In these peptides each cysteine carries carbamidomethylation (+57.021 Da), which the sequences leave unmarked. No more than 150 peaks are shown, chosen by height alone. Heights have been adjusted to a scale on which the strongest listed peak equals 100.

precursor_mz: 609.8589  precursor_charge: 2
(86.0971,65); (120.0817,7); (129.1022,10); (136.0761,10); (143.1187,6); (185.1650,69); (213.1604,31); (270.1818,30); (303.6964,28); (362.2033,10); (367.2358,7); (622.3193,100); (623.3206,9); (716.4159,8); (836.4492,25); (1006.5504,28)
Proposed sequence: VLGITIPYSQK, confident
Modifications: none; Chemical formula: C57H95N13O16; Calculated monoisotopic mass: 1217.7020 Da; Precursor mass error: +1.0 ppm; Protein: DUF4230 domain-containing protein (IGS65_009365, A0AAX1K285); Residues: 77-87; Order not shown by the fragments: V1-L2, T5-I6, P7-Y8, S9-K11
Labelled peaks: y5+ = 622.3193, a2+ = 185.1650, L/I immonium = 86.0971, b2+ = 213.1604, b3+ = 270.1818, y9+ = 1006.5504, y7+ = 836.4492, Y immonium = 136.0761, y3+ = 362.2033, y1-H2O+ = 129.1022, y5+ isotope = 623.3206

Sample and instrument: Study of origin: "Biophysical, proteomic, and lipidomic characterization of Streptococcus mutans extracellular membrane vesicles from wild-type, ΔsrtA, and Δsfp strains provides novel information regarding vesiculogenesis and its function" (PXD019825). The sample was sourced from Streptococcus mutans serotype C. The sample: material: cytoplasmic membrane; medium: Terleckyj defined medium; genotype: sfp deletion. Proteins were subjected to digestion with trypsin. The mass spectrometer was Q Exactive HF.